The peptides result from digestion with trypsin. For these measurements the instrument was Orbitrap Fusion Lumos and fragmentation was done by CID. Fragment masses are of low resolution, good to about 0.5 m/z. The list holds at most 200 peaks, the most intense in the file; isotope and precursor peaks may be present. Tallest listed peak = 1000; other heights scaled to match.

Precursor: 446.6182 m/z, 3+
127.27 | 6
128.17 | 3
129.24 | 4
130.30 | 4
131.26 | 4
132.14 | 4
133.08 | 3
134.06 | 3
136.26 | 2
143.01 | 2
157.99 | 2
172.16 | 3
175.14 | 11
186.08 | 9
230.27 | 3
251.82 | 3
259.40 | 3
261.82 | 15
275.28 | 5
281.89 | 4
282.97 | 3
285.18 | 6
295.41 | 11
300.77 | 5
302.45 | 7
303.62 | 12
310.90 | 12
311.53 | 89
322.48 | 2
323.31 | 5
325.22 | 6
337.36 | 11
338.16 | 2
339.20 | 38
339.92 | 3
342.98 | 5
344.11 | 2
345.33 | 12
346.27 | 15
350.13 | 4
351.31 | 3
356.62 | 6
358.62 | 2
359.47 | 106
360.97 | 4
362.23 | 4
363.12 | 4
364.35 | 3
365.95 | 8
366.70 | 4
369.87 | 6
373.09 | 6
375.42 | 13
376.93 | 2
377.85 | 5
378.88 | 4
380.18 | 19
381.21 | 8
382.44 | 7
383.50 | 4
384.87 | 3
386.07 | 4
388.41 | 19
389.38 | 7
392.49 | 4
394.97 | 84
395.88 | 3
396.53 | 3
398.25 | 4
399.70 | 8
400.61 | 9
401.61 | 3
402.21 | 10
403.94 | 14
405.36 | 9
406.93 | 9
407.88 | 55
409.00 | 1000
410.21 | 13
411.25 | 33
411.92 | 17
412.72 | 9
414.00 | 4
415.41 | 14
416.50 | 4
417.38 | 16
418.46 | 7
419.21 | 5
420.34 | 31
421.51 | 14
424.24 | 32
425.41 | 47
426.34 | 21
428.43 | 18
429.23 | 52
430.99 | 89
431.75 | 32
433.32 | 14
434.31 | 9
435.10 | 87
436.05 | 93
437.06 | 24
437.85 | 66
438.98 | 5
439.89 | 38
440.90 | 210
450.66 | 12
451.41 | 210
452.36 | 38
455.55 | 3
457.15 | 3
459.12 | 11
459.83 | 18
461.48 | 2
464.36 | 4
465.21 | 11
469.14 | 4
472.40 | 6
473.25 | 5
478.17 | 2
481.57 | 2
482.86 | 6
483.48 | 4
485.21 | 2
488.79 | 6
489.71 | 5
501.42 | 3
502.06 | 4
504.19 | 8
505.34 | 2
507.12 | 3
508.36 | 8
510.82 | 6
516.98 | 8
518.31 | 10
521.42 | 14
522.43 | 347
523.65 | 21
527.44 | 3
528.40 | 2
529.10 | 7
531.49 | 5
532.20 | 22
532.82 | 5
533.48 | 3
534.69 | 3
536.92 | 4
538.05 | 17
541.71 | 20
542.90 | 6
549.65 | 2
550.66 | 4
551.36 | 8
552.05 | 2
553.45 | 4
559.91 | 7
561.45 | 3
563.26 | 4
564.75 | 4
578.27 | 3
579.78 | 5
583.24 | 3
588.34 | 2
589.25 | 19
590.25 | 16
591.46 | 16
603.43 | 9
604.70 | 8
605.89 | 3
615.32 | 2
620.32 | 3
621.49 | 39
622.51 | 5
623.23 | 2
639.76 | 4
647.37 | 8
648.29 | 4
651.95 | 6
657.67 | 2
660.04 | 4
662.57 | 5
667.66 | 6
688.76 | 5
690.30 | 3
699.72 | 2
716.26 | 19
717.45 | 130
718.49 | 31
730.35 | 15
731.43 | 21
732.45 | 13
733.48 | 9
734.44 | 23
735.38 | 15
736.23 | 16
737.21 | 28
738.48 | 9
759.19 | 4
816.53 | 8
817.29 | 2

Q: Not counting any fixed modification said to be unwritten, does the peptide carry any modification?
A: Yes - a TMTpro tag on the N-terminus and a TMTpro tag on K7.

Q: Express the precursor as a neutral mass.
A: Using (m/z − 1.00728) × 3, the mass is 1336.833 Da.

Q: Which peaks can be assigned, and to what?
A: 451.41 y1 +K[+304.2071], 522.43 y2 +A, 621.49 y3 +V, 311.53 y3++, 717.45 b4, 359.47 b4++, 409.00 b5++ +V, 440.90 precursor-H2O+++, 452.36 y1 isotope, 622.51 y3 isotope, 718.49 b4 isotope

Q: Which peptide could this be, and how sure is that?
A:
- [+304.2071]-QVGQVAK[+304.2071] [very high, 98%]

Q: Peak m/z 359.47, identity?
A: The ion observed at m/z 359.47 is b4++. It represents the first 4 residues (QVGQ), charge 2+.

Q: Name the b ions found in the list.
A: b4 and b5.